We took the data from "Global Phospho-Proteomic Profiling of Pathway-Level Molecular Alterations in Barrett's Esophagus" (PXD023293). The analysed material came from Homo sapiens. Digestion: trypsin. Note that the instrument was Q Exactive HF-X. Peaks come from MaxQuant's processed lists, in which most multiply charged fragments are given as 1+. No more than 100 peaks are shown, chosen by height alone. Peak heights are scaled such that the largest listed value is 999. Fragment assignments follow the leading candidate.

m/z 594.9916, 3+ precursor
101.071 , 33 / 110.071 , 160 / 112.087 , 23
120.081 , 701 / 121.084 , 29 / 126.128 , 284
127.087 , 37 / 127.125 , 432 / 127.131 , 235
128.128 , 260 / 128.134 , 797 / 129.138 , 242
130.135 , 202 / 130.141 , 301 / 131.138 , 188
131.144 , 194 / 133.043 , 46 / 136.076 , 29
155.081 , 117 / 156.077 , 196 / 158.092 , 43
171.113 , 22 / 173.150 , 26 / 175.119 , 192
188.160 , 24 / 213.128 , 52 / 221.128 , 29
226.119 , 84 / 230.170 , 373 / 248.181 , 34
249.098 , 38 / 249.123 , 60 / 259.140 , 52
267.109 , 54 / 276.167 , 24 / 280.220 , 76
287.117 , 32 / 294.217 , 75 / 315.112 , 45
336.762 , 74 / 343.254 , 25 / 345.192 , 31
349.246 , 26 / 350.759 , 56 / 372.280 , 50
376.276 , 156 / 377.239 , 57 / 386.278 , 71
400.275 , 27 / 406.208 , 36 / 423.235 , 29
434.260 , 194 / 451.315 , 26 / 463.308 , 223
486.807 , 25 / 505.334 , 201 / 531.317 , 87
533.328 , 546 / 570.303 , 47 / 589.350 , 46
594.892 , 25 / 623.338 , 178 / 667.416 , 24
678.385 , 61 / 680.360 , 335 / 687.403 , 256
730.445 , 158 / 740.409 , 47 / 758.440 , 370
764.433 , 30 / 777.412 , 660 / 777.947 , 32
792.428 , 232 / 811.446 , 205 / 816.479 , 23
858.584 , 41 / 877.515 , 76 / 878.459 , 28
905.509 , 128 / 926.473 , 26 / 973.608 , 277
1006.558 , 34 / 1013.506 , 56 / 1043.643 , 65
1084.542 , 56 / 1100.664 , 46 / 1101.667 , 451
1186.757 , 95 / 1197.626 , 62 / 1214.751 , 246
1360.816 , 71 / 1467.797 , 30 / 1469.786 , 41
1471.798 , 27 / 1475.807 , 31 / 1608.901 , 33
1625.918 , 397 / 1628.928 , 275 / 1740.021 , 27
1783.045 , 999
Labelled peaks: tag reporter 128.134; imm F 120.081; y5 777.412; b3 533.328; tag reporter 127.125; intact tag 230.170; b6 758.440; y4 680.360; tag reporter 130.141; tag reporter 126.128; tag reporter 128.128; b5 687.403; tag reporter 129.138; tag reporter 127.131; y2 463.308; tag reporter 130.135; a3 505.334; tag reporter 131.144; b2 434.260; tag reporter 131.138; y3 623.338; a6 730.445; y1 376.276; b7 905.509; internal PGA 226.119; a7 877.515; b1 377.239; imm C(cam) 133.043; internal PGC[Carbamidomethyl] 315.112; b8 1006.558; imm F iso1 121.084; y6 878.459; a1 349.246
Top hit: [TMT6plex]-FGVPGAFTPGC[Carbamidomethyl]SK[TMT6plex]
Probability: 0.99
Modifications: a TMT 6/10/11-plex tag on the N-terminus, carbamidomethylation on C11 and a TMT 6/10/11-plex tag on K13
Elemental formula: C76[13C]8H129N17[15N]2O21S
Theoretical neutral mass: 1781.9540 Da
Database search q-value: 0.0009
Source protein: Peroxiredoxin-5, mitochondrial (PRDX5, P30044)
Residues: 90-102
Measured neutral mass: 1781.953 Da
Cleavage: one end was not made by the enzyme
Residues the ladder does not order: P4-G5